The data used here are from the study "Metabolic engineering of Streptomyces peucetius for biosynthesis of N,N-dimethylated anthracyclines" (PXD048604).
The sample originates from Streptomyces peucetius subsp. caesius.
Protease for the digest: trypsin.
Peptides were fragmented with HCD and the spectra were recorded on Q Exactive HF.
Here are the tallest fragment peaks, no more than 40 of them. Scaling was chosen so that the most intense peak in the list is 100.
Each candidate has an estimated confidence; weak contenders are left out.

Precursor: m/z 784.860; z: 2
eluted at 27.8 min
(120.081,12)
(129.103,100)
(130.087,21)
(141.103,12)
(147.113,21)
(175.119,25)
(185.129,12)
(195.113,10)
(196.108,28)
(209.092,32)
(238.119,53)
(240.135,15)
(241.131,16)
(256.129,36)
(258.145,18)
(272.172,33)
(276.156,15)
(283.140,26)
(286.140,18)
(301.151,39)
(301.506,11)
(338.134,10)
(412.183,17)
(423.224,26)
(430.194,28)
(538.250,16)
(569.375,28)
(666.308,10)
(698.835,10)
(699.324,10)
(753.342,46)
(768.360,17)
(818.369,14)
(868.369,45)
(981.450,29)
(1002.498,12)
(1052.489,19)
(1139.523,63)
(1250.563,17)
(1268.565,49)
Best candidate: (cam)-DKESAIDSQDFEK
Reliability: moderate
Not ruled out: D(cam)KESAIDSQDFEK (very weak)
Taxon: Streptomyces peucetius
Peak identities, assuming the first:
(120.081,12) (immonium F)
(129.103,100) (y1-H2O)
(130.087,21) (y1-NH3)
(141.103,12) (unassigned)
(147.113,21) (y1)
(175.119,25) (unassigned)
(185.129,12) (int AI)
(195.113,10) (unassigned)
(196.108,28) (unassigned)
(209.092,32) (unassigned)
(238.119,53) (unassigned)
(240.135,15) (unassigned)
(241.131,16) (unassigned)
(256.129,36) (unassigned)
(258.145,18) (y2-H2O)
(272.172,33) (unassigned)
(276.156,15) (y2)
(283.140,26) (b2-H2O)
(286.140,18) (unassigned)
(301.151,39) (b2)
(301.506,11) (unassigned)
(338.134,10) (unassigned)
(412.183,17) (b3-H2O)
(423.224,26) (y3)
(430.194,28) (b3)
(538.250,16) (y4)
(569.375,28) (unassigned)
(666.308,10) (y5)
(698.835,10) (y12^2+)
(699.324,10) (unassigned)
(753.342,46) (y6)
(768.360,17) (unassigned)
(818.369,14) (unassigned)
(868.369,45) (y7)
(981.450,29) (y8)
(1002.498,12) (unassigned)
(1052.489,19) (y9)
(1139.523,63) (y10)
(1250.563,17) (y11-H2O)
(1268.565,49) (y11)